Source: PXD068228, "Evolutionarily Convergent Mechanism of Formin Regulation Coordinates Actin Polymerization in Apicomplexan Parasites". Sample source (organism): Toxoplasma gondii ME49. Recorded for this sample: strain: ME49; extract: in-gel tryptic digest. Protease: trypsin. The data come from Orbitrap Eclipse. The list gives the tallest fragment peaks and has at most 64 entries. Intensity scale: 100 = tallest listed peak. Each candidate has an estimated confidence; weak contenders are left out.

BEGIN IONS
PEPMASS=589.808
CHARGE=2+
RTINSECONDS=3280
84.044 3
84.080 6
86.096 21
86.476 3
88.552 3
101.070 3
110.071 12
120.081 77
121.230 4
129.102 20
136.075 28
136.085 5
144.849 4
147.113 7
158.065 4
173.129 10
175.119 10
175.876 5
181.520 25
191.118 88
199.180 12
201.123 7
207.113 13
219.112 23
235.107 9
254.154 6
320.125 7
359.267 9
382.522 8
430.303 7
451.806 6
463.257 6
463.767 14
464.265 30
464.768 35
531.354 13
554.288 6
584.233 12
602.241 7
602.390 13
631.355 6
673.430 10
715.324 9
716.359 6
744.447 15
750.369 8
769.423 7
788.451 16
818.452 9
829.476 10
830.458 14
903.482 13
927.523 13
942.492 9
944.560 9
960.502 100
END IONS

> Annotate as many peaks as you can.
| m/z | ion |
|---|---|
| 147.113 | y1 +K |
| 359.267 | y3 +IV |
| 430.303 | y4 +A |
| 531.354 | y5 +T |
| 602.390 | y6 +A |
| 673.430 | y7 +A |
| 788.451 | y8 +D |
| 903.482 | y9 +D |
| 960.502 | y10 +G |
| 554.288 | y11 2+ +F |
| 219.112 | b2 +AF |
| 129.102 | y1-H2O |
| 942.492 | y10-H2O |
| 191.118 | a2 |
| 320.125 | internal FGD |
| 84.080 | imm K-NH3 |
| 86.096 | imm L/I |
| 120.081 | imm F |

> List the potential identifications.
  AFGDDAATAIVK [high, 99%]

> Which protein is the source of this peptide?
very-long-chain (3R)-3-hydroxyacyl-CoA dehydratase (TGME49_311290, A0A125YHT2), residues 161 to 172.

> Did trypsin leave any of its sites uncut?
It has none.

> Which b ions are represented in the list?
b2.

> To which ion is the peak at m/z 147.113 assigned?
m/z 147.113 is labelled y1, which refers to the last residue (K), charge 1+.